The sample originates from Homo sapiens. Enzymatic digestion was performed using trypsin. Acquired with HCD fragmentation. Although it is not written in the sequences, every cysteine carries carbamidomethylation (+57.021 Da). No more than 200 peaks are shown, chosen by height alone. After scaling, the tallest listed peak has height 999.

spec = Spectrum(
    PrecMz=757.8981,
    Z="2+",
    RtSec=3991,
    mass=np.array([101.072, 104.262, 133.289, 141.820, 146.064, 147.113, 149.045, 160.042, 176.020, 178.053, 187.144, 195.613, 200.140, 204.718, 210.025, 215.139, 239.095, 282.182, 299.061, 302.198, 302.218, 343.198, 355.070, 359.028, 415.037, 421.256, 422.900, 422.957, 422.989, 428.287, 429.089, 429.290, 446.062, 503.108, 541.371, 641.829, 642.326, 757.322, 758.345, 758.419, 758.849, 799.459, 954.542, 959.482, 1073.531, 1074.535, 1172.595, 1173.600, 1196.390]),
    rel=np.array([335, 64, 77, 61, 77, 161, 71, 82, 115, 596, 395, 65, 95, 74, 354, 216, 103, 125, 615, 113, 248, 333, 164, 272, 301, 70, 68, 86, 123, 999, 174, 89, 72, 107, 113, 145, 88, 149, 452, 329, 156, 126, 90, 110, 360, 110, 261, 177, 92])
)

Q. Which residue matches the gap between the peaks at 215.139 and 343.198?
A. Observed 128.059, residue mass 128.059, matched to glutamine (Q).

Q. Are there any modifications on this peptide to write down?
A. Modifications to report: none.

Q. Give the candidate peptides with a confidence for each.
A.
#1 TLQVNCEEIPALK [0.99]

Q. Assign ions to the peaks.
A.
y1 +K: 147.113
y4 +PAL: 428.287
y5 +I: 541.371
y7 +EE: 799.459
y8 +C: 959.482
y9 +N: 1073.531
y10 +V: 1172.595
b2 +TL: 215.139
b3 +Q: 343.198
y11-H2O++: 641.829
a2: 187.144
int IPA: 282.182
immonium Q: 101.072
y4 isotope: 429.290
y11-H2O++ isotope: 642.326
y9 isotope: 1074.535
y10 isotope: 1173.600